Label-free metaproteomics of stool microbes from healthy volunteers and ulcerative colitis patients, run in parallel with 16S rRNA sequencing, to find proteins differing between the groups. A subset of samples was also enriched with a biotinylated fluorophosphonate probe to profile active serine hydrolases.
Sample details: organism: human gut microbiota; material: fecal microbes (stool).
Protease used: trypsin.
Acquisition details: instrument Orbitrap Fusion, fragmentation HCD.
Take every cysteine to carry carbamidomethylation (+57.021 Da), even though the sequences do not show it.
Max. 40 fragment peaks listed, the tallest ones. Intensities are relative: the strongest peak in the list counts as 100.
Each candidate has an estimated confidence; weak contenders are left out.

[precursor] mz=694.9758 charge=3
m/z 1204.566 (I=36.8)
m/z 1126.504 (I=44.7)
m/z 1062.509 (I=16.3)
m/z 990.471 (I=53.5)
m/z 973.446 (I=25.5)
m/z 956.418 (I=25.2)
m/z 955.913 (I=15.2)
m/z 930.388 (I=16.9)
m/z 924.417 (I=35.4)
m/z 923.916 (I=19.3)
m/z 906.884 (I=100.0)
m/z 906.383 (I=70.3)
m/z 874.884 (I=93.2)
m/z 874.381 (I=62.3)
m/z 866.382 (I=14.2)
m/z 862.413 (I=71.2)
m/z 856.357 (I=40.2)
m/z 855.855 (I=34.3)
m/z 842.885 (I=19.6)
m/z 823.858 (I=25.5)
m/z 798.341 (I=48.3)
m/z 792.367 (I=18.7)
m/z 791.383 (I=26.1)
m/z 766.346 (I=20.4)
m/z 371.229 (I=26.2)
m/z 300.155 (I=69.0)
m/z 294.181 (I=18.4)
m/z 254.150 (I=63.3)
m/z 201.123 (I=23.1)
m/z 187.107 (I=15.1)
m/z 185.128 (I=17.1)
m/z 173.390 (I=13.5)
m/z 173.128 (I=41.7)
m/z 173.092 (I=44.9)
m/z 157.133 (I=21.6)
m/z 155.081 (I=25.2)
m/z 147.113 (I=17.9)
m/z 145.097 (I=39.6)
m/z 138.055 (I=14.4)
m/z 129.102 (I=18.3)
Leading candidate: ATVTDGQM(ox)HPVDSSEM(ox)AFK (probable)
Monoisotopic mass: 2081.9034 Da; Intensity explained: 66%; Measured neutral mass: 2081.906 Da
Peak labels: 906.884 [y16++ isotope], 874.884 [y16-CH4SO++ isotope], 906.383 [y16++], 254.150 [b3-H2O+], 874.381 [y16-CH4SO++], 798.341 [y14++], 173.092 [b2+], 1126.504 [y10+], 856.357 [y15++ isotope], 145.097 [a2+], 1204.566 [b12-CH4SO+], 924.417 [y17-CH4SO++ isotope], 855.855 [y15++], 823.858 [y15-CH4SO++], 155.081 [b2-H2O+], 956.418 [y17++ isotope], 766.346 [y14-CH4SO++], 923.916 [y17-CH4SO++], 294.181 [y2+], 129.102 [y1-H2O+], 147.113 [y1+], 930.388 [y8+], 1062.509 [y10-CH4SO+], 955.913 [y17++]